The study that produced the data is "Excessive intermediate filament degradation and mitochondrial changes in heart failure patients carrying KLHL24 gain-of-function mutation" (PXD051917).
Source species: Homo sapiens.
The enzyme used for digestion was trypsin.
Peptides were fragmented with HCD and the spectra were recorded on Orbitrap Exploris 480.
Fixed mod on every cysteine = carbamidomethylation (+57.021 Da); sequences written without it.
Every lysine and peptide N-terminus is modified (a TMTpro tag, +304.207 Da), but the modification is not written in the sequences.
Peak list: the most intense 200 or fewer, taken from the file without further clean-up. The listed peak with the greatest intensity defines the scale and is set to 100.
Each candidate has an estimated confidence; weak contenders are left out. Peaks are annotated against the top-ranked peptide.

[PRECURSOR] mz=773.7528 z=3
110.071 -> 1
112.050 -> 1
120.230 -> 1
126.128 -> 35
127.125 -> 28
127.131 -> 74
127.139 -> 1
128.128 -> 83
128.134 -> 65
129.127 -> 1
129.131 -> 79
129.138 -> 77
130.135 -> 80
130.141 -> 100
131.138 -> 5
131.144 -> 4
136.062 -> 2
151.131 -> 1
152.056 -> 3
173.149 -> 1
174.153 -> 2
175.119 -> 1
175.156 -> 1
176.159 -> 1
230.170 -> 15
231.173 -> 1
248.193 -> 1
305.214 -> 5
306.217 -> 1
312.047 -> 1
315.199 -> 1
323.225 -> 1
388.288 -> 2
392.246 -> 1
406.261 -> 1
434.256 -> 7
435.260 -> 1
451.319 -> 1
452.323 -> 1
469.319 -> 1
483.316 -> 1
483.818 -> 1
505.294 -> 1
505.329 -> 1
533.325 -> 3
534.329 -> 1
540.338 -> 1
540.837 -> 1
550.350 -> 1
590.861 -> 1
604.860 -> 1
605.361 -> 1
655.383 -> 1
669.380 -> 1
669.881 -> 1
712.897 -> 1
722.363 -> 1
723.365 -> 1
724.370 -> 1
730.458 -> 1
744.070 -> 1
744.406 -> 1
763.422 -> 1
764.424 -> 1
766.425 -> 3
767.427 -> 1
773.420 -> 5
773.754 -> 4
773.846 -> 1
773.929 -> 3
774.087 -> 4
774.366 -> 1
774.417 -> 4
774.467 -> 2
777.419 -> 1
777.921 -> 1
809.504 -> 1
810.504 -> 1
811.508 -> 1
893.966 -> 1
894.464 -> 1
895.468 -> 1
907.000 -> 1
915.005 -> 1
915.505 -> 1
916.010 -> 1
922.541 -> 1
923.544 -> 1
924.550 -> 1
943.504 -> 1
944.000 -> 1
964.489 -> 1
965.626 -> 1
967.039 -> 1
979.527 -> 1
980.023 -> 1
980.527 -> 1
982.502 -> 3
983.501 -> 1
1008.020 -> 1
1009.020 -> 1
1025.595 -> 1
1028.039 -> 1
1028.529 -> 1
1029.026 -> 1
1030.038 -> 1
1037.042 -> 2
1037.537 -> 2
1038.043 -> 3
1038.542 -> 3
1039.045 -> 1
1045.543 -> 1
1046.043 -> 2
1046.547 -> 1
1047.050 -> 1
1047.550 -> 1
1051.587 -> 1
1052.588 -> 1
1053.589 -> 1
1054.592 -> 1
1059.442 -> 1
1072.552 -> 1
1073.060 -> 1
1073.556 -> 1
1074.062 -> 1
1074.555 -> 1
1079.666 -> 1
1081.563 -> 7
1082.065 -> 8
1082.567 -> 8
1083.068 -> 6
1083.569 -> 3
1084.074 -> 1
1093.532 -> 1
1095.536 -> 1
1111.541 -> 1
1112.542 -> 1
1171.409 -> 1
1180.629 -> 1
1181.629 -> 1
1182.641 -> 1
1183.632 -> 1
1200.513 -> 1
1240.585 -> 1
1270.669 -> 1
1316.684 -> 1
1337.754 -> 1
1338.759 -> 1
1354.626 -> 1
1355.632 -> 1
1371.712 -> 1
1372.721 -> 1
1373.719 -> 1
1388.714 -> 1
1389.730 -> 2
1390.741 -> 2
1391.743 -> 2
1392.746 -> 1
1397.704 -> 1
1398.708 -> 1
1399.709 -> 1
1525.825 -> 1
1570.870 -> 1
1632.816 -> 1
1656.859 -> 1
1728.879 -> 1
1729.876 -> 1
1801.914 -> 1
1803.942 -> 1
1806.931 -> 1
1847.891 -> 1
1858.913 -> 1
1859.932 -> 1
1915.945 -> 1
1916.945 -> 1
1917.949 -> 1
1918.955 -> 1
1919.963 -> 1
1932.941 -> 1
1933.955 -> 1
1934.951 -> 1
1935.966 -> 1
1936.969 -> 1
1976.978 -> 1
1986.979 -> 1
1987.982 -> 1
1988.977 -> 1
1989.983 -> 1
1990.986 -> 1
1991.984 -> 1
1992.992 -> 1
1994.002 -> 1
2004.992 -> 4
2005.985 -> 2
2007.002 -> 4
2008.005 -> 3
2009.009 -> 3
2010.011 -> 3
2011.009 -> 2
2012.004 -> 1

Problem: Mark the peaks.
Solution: 126.128 = reporter; 127.125 = reporter; 127.131 = reporter; 127.139 = reporter; 128.128 = reporter; 128.134 = reporter; 129.127 = reporter; 129.131 = reporter; 129.138 = reporter; 130.135 = reporter; 130.141 = reporter; 131.138 = reporter; 131.144 = reporter; 305.214 = cleaved tag; 306.217 = cleaved tag M+1; 406.261 = a1; 434.256 = b1; 435.260 = b1 M+1; 483.316 = b3++; 483.818 = b3++ M+1; 505.329 = a2; 533.325 = b2; 534.329 = b2 M+1; 540.338 = b4++; 540.837 = b4++ M+1; 604.860 = b5++; 605.361 = b5++ M+1; 669.380 = b6++; 669.881 = b6++ M+1; 712.897 = b7++; 766.425 = y4; 767.427 = y4 M+1; 773.754 = precursor+++; 774.087 = precursor+++ M+1; 774.417 = precursor+++ M+2; 777.419 = b8++; 777.921 = b8++ M+1; 893.966 = y10++; 894.464 = y10++ M+1; 895.468 = y5; 943.504 = y11++; 944.000 = y11++ M+1; 964.489 = y6-H2O; 965.626 = b3; 982.502 = y6; 983.501 = y6 M+1; 1079.666 = b4; 1093.532 = y7-H2O; 1111.541 = y7; 1112.542 = y7 M+1; 1240.585 = y8; 1337.754 = b6; 1338.759 = b6 M+1; 1354.626 = y9; 1355.632 = y9 M+1

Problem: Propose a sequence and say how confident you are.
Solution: EVKNEESEKEDA
Match probability: 99%